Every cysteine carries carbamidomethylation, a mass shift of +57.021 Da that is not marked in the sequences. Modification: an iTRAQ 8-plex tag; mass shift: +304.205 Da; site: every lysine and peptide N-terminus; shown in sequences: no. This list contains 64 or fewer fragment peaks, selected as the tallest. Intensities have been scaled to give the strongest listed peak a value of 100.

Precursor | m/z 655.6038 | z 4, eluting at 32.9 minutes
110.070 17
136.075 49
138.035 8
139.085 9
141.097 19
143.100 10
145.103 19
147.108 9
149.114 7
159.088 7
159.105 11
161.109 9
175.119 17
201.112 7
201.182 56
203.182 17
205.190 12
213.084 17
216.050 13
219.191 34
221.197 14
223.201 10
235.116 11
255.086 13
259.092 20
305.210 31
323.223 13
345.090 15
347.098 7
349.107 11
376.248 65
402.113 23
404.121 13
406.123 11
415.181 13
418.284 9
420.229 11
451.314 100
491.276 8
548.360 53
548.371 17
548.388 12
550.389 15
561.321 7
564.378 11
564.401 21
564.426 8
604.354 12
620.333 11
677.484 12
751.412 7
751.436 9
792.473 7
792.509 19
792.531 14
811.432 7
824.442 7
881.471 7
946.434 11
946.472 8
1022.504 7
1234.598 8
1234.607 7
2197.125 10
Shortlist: unidentified
Measured neutral mass: 2618.386 Da

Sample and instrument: The sample was taken from Arachis hypogaea. Conditions of this sample: run type: fraction series; material: shell; extract: high-pH reversed-phase peptide fraction; itraq channels: mixed treatment conditions. Enzymatic digestion was performed using trypsin. The instrument used was TripleTOF 5600.